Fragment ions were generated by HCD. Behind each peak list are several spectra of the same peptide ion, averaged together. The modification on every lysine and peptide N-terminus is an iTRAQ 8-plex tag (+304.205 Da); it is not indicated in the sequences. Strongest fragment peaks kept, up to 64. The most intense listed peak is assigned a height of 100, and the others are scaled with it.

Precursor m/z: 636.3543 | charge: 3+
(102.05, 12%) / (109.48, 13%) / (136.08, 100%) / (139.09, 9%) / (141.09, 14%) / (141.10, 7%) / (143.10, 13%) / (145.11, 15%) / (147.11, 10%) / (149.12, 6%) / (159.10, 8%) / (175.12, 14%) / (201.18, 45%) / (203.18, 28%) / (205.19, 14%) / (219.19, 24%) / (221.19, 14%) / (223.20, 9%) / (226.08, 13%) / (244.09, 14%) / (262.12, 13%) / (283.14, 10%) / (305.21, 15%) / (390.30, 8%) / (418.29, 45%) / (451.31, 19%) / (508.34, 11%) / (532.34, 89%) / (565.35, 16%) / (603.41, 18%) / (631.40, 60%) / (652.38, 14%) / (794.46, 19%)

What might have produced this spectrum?
- INVYFNEASGGK | very strong, 99%

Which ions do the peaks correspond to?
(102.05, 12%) Imm-E / (109.48, 13%) n/a / (136.08, 100%) Imm-Y / (139.09, 9%) n/a / (141.09, 14%) n/a / (141.10, 7%) n/a / (143.10, 13%) n/a / (145.11, 15%) n/a / (147.11, 10%) n/a / (149.12, 6%) n/a / (159.10, 8%) n/a / (175.12, 14%) n/a / (201.18, 45%) n/a / (203.18, 28%) n/a / (205.19, 14%) n/a / (219.19, 24%) n/a / (221.19, 14%) n/a / (223.20, 9%) n/a / (226.08, 13%) int NE-18 / (244.09, 14%) int NE / (262.12, 13%) int FN / (283.14, 10%) n/a / (305.21, 15%) intact tag / (390.30, 8%) a_1 / (418.29, 45%) b_1 / (451.31, 19%) y_1 / (508.34, 11%) y_2 / (532.34, 89%) b_2 / (565.35, 16%) y_3 / (603.41, 18%) a_3 / (631.40, 60%) b_3 / (652.38, 14%) y_4 / (794.46, 19%) b_4

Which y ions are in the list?
y1, y2, y3 and y4.